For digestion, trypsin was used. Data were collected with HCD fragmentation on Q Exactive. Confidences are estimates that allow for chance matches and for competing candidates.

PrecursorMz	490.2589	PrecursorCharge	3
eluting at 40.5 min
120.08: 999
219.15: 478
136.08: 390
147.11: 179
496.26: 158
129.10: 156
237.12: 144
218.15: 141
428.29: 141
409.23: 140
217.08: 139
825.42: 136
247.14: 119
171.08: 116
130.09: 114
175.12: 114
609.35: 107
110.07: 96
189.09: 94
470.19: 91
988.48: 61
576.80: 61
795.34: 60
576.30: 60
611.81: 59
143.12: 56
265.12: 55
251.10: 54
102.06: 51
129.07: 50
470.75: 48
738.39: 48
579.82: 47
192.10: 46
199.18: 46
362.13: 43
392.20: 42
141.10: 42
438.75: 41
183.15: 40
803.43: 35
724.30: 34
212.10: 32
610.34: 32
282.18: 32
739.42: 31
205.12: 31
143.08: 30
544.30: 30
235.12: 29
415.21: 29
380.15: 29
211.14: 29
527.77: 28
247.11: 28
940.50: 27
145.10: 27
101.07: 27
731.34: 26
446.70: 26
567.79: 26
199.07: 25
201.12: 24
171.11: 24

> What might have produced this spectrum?
FVAPNHEM[Oxidation]VPLAK
Posterior probability: 0.99
Lower-ranked matches: none in contention

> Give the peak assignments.
- Imm-E, 102.06
- Imm-H, 110.07
- Imm-F, 120.08
- y1-H2O, 129.10
- y1-NH3, 130.09
- internal VA-CO, 143.12
- y1, 147.11
- internal VA, 171.11
- internal PL-CO, 183.15
- y2-NH3, 201.12
- internal PL, 211.14
- internal PN, 212.10
- y2, 218.15
- a2, 219.15
- b2, 247.14
- internal PLA, 282.18
- y4, 428.29
- y8-CH4SO²⁺, 438.75
- y8²⁺, 470.75
- y9²⁺, 527.77
- y10-CH4SO²⁺, 544.30
- y10-NH3²⁺, 567.79
- y10²⁺, 576.30
- y10²⁺ iso1, 576.80
- y11-CH4SO²⁺, 579.82
- y11²⁺, 611.81
- internal PNHEM[Oxidation]V, 724.30
- y7, 803.43
- y8, 940.50

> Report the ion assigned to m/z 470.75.
The peak at m/z 470.75 is y8²⁺: the last 8 residues (HEMVPLAK), charge 2+.